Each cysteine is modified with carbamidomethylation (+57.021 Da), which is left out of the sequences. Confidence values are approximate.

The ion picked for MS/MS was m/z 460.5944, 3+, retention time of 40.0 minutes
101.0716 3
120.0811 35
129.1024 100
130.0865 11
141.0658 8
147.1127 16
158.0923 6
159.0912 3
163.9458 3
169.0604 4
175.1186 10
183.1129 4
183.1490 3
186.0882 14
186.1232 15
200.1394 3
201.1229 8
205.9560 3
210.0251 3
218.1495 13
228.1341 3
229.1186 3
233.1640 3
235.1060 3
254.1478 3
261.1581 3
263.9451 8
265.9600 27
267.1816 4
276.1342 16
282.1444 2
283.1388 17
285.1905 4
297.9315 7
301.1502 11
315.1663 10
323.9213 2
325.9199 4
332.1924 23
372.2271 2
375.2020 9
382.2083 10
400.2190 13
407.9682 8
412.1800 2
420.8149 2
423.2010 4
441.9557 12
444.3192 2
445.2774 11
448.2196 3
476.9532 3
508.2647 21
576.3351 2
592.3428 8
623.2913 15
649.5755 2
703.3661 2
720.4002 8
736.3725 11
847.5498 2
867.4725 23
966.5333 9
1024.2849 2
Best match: IDGKVFQFLNAK
Confidence: high
Mods: none; Mass error: +0.4 ppm; Matched intensity: 54%; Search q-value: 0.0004; Stretches of unproven order: I1-D2, G3-K4
Ion assignments: 147.11 (y1), 218.15 (y2), 332.19 (y3), 445.28 (y4), 592.34 (y5), 720.40 (y6), 867.47 (y7), 966.53 (y8), 576.34 (y10++), 229.12 (b2), 129.10 (y1-H2O), 130.09 (y1-NH3), 200.14 (y2-H2O), 315.17 (y3-NH3), 703.37 (y6-NH3), 201.12 (a2), 285.19 (int GKV), 301.15 (int DGK), 375.20 (int VFQ), 400.22 (int DGKV), 423.20 (int FQF), 101.07 (imm Q), 120.08 (imm F)

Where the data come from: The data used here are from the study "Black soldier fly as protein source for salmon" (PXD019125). Origin (species): Salmo salar. Skin mucus soluble protein (20 µg in PBS, pH 8 with ammonium bicarbonate) digested with trypsin overnight; nanoLC (Ultimate 3000) coupled to Q Exactive LC-MS/MS; MaxQuant label-free (MaxLFQ) quantification against salmon proteome. Digestion enzyme: trypsin. Data were collected with HCD fragmentation on Q Exactive.